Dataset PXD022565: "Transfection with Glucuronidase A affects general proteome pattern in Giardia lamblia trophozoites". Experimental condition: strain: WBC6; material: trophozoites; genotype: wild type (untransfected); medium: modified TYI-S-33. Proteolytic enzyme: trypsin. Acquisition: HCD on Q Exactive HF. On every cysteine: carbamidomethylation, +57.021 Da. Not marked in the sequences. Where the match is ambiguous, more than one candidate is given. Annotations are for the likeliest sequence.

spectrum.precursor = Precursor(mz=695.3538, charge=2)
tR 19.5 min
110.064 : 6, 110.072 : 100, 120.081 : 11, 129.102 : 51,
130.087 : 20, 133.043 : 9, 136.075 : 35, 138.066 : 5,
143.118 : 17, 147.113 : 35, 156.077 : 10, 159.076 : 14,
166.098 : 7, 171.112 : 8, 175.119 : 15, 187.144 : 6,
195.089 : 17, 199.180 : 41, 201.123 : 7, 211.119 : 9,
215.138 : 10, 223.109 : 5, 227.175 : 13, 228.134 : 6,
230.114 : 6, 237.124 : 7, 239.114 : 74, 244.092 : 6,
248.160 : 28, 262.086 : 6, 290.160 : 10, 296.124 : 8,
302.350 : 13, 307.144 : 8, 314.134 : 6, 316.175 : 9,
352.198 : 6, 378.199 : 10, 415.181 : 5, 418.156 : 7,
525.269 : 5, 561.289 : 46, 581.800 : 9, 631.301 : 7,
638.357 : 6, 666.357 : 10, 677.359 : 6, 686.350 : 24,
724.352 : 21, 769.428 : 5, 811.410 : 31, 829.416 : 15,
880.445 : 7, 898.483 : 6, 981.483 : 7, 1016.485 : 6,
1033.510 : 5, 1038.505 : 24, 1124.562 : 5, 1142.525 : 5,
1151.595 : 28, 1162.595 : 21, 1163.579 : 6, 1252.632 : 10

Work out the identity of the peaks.
imm H = 110.072, b2 = 239.114, y1-H2O = 129.102, y5 = 561.289, y1 = 147.113, imm Y = 136.075, b8-H2O = 811.410, y2 = 248.160, y11 = 1151.595, p-H2O 2+ = 686.350, y10 = 1038.505, y6 = 724.352, y1-NH3 = 130.087, int IG-CO = 143.118, b8 = 829.416, int GT = 159.076, y12 = 1252.632, int TI = 215.138, b7 = 666.357, a2 = 211.119, int IG = 171.112, int PSE-H2O = 296.124, y8 = 880.445, y9 = 981.483, int TI-CO = 187.144, b3 = 352.198, int PSE = 314.134, int PSET = 415.181

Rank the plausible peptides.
{"HTIGTGVYPSETK": "near certain"}